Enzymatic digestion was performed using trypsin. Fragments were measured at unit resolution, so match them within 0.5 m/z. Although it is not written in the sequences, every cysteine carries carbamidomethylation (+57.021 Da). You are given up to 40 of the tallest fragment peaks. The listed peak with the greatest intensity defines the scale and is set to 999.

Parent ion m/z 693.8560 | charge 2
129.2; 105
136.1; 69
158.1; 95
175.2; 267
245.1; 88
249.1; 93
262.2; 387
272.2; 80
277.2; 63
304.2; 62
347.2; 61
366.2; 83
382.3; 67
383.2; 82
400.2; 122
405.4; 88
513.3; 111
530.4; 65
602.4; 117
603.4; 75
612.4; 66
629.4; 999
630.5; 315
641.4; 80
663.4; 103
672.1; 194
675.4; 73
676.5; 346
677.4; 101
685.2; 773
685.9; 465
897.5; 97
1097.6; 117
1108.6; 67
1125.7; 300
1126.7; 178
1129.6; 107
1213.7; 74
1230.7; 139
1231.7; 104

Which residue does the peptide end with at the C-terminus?
Arginine [R].

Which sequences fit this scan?
RTGPTQQQVESR, confident, 99%

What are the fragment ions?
{"a1": 129.2, "y1-NH3": 158.1, "y1": 175.2, "y2-NH3": 245.1, "y2": 262.2, "b5": 513.3, "b6": 641.4, "precursor-H2O(2+)": 685.2, "b8": 897.5, "a10": 1097.6, "b10-NH3": 1108.6, "b10": 1125.7, "b10 M+1": 1126.7, "y10": 1129.6, "y11-NH3": 1213.7, "y11": 1230.7, "y11 M+1": 1231.7}

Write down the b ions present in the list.
b5, b6, b8 and b10.

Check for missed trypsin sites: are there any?
The count is 1, after R1.

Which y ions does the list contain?
y1, y2, y10 and y11.

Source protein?
MAPK regulated corepressor interacting protein 2 (Mcrip2, Q9CQB2), residues 16 to 27.